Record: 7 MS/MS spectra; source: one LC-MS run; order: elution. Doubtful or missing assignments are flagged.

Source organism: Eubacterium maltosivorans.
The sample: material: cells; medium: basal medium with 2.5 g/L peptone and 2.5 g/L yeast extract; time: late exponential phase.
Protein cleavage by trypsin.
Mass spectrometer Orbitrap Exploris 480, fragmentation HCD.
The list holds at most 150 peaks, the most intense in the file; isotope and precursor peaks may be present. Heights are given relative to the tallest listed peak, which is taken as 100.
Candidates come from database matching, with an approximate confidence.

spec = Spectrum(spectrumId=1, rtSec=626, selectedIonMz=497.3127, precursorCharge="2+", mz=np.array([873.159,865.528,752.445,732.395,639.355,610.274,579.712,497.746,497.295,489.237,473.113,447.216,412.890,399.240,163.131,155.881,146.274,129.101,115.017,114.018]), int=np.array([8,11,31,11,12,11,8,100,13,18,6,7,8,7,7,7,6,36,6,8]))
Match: KLLVDHLR, probability 90%
Bonds covered: 3 of 7
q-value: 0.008
Species: Eubacterium maltosivorans
Marked peaks:
639.355 → y5
752.445 → y6
865.528 → y7

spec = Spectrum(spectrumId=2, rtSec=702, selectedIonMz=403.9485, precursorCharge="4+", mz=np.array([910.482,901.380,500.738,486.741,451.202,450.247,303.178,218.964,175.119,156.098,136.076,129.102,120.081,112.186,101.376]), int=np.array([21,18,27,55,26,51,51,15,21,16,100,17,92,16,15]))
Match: KQERDDEVYFGAR, probability 90%
Bonds covered: 5 of 12
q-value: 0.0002
Species: Eubacterium maltosivorans
Marked peaks:
175.119 → y1
303.178 → y3
450.247 → y4
451.202 → b7 2+
500.738 → b8 2+
120.081 → b2-H2O 2+
136.076 → Y immonium

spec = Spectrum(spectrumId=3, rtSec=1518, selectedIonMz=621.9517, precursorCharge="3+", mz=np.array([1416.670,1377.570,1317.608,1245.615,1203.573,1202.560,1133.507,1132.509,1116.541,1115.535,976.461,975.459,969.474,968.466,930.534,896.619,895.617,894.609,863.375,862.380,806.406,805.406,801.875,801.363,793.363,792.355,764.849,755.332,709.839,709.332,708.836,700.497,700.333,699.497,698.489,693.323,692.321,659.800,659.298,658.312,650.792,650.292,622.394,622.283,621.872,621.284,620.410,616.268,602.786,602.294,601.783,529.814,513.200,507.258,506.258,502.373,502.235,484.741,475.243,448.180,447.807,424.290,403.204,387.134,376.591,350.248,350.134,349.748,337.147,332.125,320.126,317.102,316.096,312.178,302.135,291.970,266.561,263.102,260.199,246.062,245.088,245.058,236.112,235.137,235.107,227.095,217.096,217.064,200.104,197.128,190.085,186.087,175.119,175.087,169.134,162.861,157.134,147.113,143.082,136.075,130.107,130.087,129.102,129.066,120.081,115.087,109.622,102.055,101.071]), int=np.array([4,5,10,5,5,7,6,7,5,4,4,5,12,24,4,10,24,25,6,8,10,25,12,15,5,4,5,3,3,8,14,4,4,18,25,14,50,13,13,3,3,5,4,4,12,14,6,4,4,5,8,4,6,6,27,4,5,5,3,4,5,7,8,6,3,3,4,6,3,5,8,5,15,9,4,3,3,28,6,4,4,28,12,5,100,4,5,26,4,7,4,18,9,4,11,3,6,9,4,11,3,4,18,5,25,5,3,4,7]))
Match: DFGQVDSFYIADGHHR, probability 99%
Bonds covered: 12 of 15
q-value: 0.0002
Species: Eubacterium maltosivorans
Marked peaks:
175.119 → y1
312.178 → y2
506.258 → y4
692.321 → y6
805.406 → y7
403.204 → y7 2+
968.466 → y8
484.741 → y8 2+
1115.535 → y9
1202.560 → y10
601.783 → y10 2+
1317.608 → y11
659.298 → y11 2+
1416.670 → y12
708.836 → y12 2+
801.363 → y14 2+
263.102 → b2
320.126 → b3
448.180 → b4
302.135 → y5-H2O 2+
650.292 → y11-H2O 2+
700.333 → y12-NH3 2+
792.355 → y14-H2O 2+
245.088 → b2-H2O
235.107 → a2
616.268 → p-NH3 3+
186.087 → internal GQ
332.125 → internal DSF-H2O
350.134 → internal DSF
513.200 → internal DSFY
101.071 → Q immonium
120.081 → F immonium
136.075 → Y immonium
236.112 → a2 isotope
507.258 → y4 isotope
650.792 → y11-H2O 2+ isotope
659.800 → y11 2+ isotope
693.323 → y6 isotope
709.332 → y12 2+ isotope
709.839 → y12 2+ 2nd isotope
806.406 → y7 isotope
969.474 → y8 isotope
1116.541 → y9 isotope
1203.573 → y10 isotope

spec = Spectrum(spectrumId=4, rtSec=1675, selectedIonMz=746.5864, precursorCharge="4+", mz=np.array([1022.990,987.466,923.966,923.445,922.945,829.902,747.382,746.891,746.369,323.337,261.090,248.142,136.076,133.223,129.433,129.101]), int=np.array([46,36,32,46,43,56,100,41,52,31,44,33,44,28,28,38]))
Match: MEYENSGQAEWYVAHTYSGYENKVK, probability 60%
Marked peaks:
829.902 → y14 2+
922.945 → y15 2+
987.466 → y16 2+
1022.990 → y17 2+
261.090 → b2
129.101 → y1-H2O
136.076 → Y immonium
923.445 → y15 2+ isotope

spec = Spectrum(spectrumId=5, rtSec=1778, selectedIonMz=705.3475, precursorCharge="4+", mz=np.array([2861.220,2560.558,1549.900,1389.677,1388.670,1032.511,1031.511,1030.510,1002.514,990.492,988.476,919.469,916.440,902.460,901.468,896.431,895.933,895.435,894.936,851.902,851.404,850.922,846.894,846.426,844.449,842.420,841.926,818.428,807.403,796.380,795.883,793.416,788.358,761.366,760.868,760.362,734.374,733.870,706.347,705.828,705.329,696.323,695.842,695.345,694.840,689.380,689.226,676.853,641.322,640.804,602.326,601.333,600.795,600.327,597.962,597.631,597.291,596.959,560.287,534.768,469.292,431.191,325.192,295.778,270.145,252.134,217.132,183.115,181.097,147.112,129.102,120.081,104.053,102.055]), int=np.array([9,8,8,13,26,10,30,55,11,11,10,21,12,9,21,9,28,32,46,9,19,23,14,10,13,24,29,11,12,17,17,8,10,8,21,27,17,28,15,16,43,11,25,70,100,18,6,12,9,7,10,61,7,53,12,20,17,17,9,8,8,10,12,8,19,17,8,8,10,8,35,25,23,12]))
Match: LRAQMPFGEPTAMPGDKDFQPLSER, probability 90%
Bonds covered: 10 of 24
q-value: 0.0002
Species: Eubacterium maltosivorans
Marked peaks:
601.333 → y5
560.287 → y9 2+
1388.670 → y12
694.840 → y12 2+
760.362 → y13 2+
795.883 → y14 2+
894.936 → y16 2+
596.959 → y16 3+
469.292 → b4
600.327 → b5
844.449 → b7
901.468 → b8
1030.510 → b9
641.322 → b12-H2O 2+
1002.514 → a9
252.134 → internal PTA-H2O
270.145 → internal PTA
431.191 → internal PFGE
102.055 → E immonium
104.053 → M immonium
120.081 → F immonium
597.291 → y16 3+ isotope
597.631 → y16 3+ 2nd isotope
597.962 → y16 3+ 3rd isotope
695.345 → y12 2+ isotope
695.842 → y12 2+ 2nd isotope
760.868 → y13 2+ isotope
761.366 → y13 2+ 2nd isotope
796.380 → y14 2+ isotope
895.435 → y16 2+ isotope
895.933 → y16 2+ 2nd isotope
896.431 → y16 2+ 3rd isotope
1031.511 → b9 isotope
1032.511 → b9 2nd isotope
1389.677 → y12 isotope

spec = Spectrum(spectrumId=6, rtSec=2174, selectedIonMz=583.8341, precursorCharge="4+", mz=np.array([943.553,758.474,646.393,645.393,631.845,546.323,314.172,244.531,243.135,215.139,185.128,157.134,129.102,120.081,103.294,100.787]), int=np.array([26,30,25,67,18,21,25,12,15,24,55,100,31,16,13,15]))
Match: ALELLEKYNLTTNAIVEAAKK, probability 90%
Bonds covered: 6 of 20
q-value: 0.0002
Species: Eubacterium maltosivorans
Marked peaks:
546.323 → y5
645.393 → y6
758.474 → y7
943.553 → y9
185.128 → b2
314.172 → b3
129.102 → y1-H2O
157.134 → a2
215.139 → internal LT
243.135 → internal LE
646.393 → y6 isotope

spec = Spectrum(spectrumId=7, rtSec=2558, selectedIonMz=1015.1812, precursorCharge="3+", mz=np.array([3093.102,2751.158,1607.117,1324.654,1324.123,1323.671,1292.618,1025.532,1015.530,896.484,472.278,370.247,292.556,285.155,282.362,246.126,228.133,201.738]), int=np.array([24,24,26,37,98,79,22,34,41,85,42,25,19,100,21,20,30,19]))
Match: LNGLPDLEILDHDAIM[Oxidation]EIEPNVNPEVK, probability 60%
Marked peaks:
472.278 → y4
896.484 → y8
1025.532 → y9
1323.671 → y23 2+
228.133 → b2
285.155 → b3